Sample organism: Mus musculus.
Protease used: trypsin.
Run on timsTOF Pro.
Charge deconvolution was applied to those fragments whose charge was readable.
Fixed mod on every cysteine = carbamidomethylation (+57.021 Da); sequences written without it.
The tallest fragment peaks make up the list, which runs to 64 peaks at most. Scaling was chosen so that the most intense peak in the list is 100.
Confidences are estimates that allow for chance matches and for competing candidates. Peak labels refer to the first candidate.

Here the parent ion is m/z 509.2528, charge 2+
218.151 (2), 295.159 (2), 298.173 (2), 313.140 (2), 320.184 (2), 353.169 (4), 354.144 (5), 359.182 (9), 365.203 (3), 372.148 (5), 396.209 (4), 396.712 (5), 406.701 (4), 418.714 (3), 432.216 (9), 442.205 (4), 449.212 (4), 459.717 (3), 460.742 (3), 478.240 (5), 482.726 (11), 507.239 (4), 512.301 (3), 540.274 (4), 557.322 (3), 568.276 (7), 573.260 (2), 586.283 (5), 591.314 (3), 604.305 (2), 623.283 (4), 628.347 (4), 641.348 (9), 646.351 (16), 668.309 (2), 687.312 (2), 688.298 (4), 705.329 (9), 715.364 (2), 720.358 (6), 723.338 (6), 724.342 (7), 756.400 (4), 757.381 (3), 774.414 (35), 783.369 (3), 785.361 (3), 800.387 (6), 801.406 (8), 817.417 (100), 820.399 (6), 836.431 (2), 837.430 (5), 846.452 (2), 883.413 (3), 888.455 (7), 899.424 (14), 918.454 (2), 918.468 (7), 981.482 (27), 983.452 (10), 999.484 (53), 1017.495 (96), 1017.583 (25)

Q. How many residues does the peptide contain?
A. Residue count: 7.

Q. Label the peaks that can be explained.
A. y2 at 295.159, b5-H2O++ at 353.169, b3-H2O at 354.144, b3 at 372.148, b6++ at 418.714, y3 at 432.216, b4-H2O at 568.276, b4 at 586.283, y4 at 646.351, b5-H2O at 705.329, b5 at 723.338, y5-NH3 at 757.381, y5 at 774.414, b6 at 836.431, y6 at 888.455, p at 1017.495

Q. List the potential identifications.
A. ENQK[hydroxyisobutyryl]HIY
How sure: 90%